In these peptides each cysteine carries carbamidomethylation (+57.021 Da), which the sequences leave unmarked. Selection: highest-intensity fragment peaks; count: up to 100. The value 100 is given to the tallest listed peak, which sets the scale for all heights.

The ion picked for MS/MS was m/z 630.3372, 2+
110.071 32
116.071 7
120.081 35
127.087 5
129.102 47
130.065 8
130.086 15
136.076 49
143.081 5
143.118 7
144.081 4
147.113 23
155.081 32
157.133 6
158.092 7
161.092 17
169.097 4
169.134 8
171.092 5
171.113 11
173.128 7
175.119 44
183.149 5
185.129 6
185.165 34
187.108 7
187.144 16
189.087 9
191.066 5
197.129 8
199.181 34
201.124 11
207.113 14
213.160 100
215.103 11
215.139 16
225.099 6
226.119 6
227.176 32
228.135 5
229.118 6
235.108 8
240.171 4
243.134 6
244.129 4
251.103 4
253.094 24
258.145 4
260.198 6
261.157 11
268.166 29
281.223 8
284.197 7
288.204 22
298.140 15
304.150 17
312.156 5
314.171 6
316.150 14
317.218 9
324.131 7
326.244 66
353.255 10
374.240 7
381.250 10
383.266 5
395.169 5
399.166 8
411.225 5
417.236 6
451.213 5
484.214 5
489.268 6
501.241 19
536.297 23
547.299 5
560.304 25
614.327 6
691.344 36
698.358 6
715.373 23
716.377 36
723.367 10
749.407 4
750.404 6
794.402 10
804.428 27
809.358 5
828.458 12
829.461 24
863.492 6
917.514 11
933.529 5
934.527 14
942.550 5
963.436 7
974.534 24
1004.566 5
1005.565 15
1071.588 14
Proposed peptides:
1) TSPGLIMGELNK 99%
Formula: C54H94N14O18S; Monoisotopic mass: 1258.6591 Da; Mass error: +0.6 ppm; Matched intensity: 21%; Bond coverage: 9 of 11; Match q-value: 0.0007; Residues whose order the peaks leave open: T1-S2, G8-E9
Fragment ions:
129.102: y(1)-H2O
130.086: y(1)-NH3
147.113: y(1)
161.092: a(2)
189.087: b(2)
244.129: y(2)-NH3
258.145: a(3)
261.157: y(2)
374.240: y(3)
536.297: y(10)²⁺
560.304: y(5)
691.344: y(6)
804.428: y(7)
917.514: y(8)
974.534: y(9)
1071.588: y(10)
Another precursor seems to contribute: VDTLITIPNDR (2+, m/z 628.85): y(1) 175.119, b(2) 215.103, b(3) 316.150, y(4) 501.241, y(5) 614.327, y(6) 715.373, y(7) 828.458

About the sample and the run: Cleaved with trypsin. How were the spectra acquired? On Orbitrap Exploris 480, using HCD.